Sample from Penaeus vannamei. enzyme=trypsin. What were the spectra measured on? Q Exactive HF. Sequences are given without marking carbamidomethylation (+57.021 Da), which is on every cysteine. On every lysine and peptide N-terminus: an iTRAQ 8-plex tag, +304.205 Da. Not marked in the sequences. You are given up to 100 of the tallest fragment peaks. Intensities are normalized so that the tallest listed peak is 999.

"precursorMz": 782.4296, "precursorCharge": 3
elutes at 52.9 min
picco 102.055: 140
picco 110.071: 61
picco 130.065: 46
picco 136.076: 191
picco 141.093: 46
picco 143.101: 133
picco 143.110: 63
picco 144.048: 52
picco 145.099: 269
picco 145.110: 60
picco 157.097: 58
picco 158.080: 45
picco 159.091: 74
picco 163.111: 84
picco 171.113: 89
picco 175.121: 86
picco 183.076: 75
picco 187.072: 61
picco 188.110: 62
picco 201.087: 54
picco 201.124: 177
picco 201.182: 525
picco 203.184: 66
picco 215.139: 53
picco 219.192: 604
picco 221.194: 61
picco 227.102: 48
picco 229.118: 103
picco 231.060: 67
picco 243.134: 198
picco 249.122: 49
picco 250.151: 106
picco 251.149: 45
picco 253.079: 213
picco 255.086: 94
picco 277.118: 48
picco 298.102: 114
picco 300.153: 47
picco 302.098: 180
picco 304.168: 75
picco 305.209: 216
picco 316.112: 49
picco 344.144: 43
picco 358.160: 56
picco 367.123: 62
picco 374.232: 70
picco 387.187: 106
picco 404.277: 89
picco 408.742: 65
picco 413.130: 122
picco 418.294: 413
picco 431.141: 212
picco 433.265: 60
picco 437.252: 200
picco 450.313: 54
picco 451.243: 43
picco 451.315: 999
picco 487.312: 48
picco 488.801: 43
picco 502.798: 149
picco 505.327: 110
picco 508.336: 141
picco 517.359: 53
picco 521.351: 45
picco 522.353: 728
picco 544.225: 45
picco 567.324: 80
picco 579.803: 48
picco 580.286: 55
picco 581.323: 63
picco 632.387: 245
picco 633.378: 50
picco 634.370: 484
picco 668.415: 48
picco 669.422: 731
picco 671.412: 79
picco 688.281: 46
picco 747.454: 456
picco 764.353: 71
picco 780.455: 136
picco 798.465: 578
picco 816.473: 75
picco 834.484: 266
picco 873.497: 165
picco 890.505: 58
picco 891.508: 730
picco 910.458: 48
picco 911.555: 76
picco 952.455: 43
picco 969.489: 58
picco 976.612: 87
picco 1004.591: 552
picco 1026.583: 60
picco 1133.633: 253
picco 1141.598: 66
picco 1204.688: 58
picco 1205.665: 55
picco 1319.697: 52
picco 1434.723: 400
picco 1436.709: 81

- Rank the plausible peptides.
  LSEISGIEADDIEFAK
Est. probability: 99%
Also possible: none

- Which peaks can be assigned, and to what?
  102.06 E immonium, 171.11 internal GI, 183.08 internal EA-H2O, 187.07 internal AD, 201.09 internal EA, 201.12 internal IS, 215.14 internal EI-CO, 229.12 internal DI, 231.06 internal DD, 243.13 internal EI, 249.12 internal EF-CO, 277.12 internal EF, 298.10 internal EAD-H2O, 300.15 internal GIE, 302.10 internal ADD, 305.21 tag ion, 316.11 internal EAD, 344.14 internal DDI, 358.16 internal DIE, 387.19 internal EISG, 418.29 b1, 431.14 internal EADD, 451.32 y1, 487.31 b2-H2O, 505.33 b2, 522.35 y2, 634.37 b3, 669.42 y3, 747.45 b4, 780.46 y4-H2O, 798.47 y4, 816.47 b5-H2O, 834.48 b5, 873.50 b6-H2O, 891.51 b6, 911.56 y5, 1004.59 b7, 1026.58 y6, 1133.63 b8, 1141.60 y7, 1319.70 b10, 1434.72 b11

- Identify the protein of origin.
  Ubiquitin carboxyl-terminal hydrolase 47 C-terminal domain-containing protein (C7M84_015222, A0A3R7QGK9), residues 220 to 235.

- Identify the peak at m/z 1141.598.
  m/z 1141.598 corresponds to y7, i.e. the last 7 residues (DDIEFAK), charge 1+.

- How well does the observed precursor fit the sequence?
  Theoretical m/z 782.4281; mass error +2.0 ppm.

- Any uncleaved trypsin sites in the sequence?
  None present.